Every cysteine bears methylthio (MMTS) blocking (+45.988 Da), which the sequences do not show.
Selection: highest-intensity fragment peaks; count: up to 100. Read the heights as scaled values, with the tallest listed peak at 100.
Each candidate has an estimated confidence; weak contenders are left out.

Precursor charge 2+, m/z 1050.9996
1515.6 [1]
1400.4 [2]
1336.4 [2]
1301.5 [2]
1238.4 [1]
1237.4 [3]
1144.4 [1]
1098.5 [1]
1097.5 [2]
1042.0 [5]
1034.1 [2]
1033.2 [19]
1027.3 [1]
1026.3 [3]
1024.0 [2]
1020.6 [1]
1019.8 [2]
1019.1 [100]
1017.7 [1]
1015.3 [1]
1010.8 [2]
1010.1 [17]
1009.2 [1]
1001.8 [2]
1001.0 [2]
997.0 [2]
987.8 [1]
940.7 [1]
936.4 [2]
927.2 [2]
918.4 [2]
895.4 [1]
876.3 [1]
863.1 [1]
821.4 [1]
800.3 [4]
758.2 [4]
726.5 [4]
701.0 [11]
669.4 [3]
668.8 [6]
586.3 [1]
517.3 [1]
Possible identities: {"ALKGTDDM[+15.9949]RAPEHTHYSR": 0.90}
PTMs: oxidation on M8 | Calculated mass: 2099.9807 Da | Mass error: +1.9 ppm | Explained intensity: 13% | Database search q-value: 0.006 | Protein match: Myofilin (BEMITA_LOCUS5618, A0A9P0AAH1) | Residues: 29-46 | Order not fixed by the main ion series: A1-D6, M8-A10, P11-E12, H13-R18
Ions assigned: b7 or y11^2+ = 701.0, y12^2+ = 758.2, y6 = 800.3, y8 = 1026.3, y8 iso1 = 1027.3, p-H2O^2+ = 1042.0, y11 = 1400.4

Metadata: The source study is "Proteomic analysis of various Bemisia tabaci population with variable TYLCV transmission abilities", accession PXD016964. The sample under study is from Bemisia tabaci. Recorded for this sample: material: whole adult insects; medium: cotton seedlings. Proteolysis: trypsin. Which instrument? LTQ Orbitrap Velos. The fragment scans are low resolution (about ±0.5 m/z).